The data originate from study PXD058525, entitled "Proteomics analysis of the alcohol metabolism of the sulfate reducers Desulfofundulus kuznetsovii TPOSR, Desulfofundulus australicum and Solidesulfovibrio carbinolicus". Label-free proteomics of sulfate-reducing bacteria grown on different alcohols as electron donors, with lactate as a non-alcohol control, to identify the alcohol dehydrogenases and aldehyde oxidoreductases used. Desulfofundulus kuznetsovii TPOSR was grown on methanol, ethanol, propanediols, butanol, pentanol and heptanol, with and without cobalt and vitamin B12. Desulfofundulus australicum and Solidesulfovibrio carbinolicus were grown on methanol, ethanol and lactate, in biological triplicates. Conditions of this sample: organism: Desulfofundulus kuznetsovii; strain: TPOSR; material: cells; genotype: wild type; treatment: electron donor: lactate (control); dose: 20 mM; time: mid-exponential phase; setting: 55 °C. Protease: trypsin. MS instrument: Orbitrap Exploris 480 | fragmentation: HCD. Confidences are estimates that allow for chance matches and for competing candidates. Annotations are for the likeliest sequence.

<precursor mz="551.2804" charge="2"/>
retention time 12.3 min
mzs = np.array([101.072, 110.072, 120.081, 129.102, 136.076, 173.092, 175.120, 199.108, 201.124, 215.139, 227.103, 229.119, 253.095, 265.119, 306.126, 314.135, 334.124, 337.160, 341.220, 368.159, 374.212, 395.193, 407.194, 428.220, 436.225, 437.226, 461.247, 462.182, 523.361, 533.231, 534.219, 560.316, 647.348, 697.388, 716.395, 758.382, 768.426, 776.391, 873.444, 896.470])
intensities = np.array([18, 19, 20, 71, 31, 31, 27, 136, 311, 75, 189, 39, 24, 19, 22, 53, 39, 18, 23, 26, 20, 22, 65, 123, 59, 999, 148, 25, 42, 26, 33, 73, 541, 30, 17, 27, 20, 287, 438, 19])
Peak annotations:
175.120,y1
374.212,y3
461.247,y4
560.316,y5
647.348,y6
776.391,y7
873.444,y8
437.226,y8++
229.119,b2
758.382,y7-H2O
428.220,y8-H2O++
201.124,a2
199.108,internal PE-CO
227.103,internal PE
314.135,internal PES
101.072,Imm-Q
Best hit: DIPESVSQAR [0.99]
Modifications: none | Molecular formula: C45H76N14O18 | Explained intensity: 82% | Residues whose order the peaks leave open: D1-I2, Q8-A9